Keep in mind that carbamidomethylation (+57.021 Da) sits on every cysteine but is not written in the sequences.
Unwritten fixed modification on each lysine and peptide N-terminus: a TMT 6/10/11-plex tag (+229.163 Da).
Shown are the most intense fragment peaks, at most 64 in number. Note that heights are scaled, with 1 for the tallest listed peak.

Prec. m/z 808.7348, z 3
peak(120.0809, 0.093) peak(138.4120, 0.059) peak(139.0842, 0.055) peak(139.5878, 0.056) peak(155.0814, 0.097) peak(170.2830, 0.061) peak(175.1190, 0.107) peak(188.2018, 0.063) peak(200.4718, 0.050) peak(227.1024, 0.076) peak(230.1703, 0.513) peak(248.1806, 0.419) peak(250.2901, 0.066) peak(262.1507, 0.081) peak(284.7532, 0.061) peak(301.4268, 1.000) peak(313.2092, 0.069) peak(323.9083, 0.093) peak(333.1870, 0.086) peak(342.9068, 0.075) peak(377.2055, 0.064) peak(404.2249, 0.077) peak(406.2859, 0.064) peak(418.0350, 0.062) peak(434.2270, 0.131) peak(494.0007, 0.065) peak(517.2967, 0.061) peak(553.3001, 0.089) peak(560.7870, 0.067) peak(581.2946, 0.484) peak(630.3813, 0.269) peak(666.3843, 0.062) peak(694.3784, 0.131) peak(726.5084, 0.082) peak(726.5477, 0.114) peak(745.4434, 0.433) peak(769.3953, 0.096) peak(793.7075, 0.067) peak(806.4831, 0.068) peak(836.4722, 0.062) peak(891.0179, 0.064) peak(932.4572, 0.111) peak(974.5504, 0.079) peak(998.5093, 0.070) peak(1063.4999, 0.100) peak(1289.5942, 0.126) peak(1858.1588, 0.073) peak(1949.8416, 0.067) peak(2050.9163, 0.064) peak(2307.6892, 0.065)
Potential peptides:
- GM(ox)FLISSGPPEMYEVHAASR, probability 98%
Theoretical neutral mass: 2423.1816 Da; Precursor error: +0.4 ppm; Explained intensity: 41%; Cleavages seen: 11 of 19; Organism: Mus musculus; Residues whose order the peaks leave open: G1-M2, I5-P9, P10-E11, E14-H16
Explained peaks:
mz,ion
175.1190,y1
262.1507,y2
333.1870,y3
404.2249,y4
769.3953,y7
932.4572,y8
1063.4999,y9
1289.5942,y11
434.2270,b2
581.2946,b3
694.3784,b4
517.2967,b3-CH4SO
630.3813,b4-CH4SO
974.5504,b8-CH4SO
553.3001,a3
666.3843,a4
120.0809,imm. F
230.1703,cleaved tag

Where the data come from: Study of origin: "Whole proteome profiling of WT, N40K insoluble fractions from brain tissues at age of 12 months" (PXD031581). The sample was prepared from Mus musculus. Sample conditions: run type: fraction series; material: hippocampus; time: 12 months of age; extract: RIPA-insoluble fraction (8 M urea, 2% SDS); tmt mix: wild type and N40K transgenic; fraction: 25. Protease: trypsin. Spectra were acquired by HCD fragmentation; the instrument was Q Exactive HF.